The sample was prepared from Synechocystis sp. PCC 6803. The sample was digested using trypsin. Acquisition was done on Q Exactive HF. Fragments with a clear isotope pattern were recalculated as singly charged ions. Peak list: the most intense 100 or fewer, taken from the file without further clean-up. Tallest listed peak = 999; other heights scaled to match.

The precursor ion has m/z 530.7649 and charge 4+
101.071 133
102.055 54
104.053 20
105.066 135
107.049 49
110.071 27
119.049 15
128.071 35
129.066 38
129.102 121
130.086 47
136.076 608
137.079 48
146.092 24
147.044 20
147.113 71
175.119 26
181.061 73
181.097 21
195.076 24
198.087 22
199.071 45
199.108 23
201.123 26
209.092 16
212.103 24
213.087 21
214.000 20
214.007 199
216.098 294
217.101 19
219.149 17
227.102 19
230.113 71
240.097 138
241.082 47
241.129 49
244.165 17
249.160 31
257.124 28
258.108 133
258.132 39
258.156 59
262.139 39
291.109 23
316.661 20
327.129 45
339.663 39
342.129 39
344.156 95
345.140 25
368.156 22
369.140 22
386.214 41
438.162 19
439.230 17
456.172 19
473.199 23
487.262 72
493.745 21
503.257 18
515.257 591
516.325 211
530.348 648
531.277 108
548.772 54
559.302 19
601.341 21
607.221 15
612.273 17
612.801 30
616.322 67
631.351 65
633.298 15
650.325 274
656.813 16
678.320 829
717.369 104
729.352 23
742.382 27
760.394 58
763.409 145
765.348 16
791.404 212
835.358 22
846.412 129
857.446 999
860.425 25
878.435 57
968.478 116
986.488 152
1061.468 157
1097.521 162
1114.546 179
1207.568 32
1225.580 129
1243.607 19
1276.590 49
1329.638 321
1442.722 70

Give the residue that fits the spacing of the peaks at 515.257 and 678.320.
A difference of 163.063 is observed; it matches tyrosine (Y), residue mass 163.063.

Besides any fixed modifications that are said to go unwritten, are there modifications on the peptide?
No, there is none to report.

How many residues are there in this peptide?
17 residues in total.

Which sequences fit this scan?
TRQEYLSQQEPEDNRVK
Confidence: 99%

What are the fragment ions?
Q immonium = 101.071; E immonium = 102.055; y1-H2O = 129.102; y1-NH3 = 130.086; Y immonium = 136.076; Y immonium isotope = 137.079; y1 = 147.113; int. SQ-H2O = 198.087; int. EP-CO = 199.108; int. LS = 201.123; int. EP-H2O = 209.092; int. SQ = 216.098; int. SQ isotope = 217.101; int. EP = 227.102; int. QE-CO = 230.113; int. QE-H2O = 240.097; b2-NH3 = 241.129; int. QQ = 257.124; int. QE = 258.108; b4++ = 258.132; b2 = 258.156; b5++ = 339.663; int. PED = 342.129; int. SQQ = 344.156; b3 = 386.214; int. PEDN = 456.172; int. SQQE = 473.199; a4 = 487.262; y8++ = 493.745; b4 = 515.257; y4 = 516.325; y9-H2O++ = 548.772; int. PEDNR = 612.273; y10-H2O++ = 612.801; y5 = 631.351; a5 = 650.325; y11-NH3++ = 656.813; b5 = 678.320; y6-H2O = 742.382; y6 = 760.394; a6 = 763.409; b6 = 791.404; y7 = 857.446; b7-H2O = 860.425; b7 = 878.435; y8-H2O = 968.478; y8 = 986.488; y9-NH3 = 1097.521; y9 = 1114.546; y10-NH3 = 1225.580; y11 = 1329.638; y12 = 1442.722

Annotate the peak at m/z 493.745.
The ion y8++ accounts for m/z 493.745: the last 8 residues (EPEDNRVK), charge 2+.

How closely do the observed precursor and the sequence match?
From the calculated m/z, 530.7646, an error of +0.5 ppm follows.

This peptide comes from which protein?
Slr1512 protein (slr1512, P73953), residues 194 to 210.

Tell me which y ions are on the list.
y1, y4, y5, y6, y7, y8, y9, y11 and y12.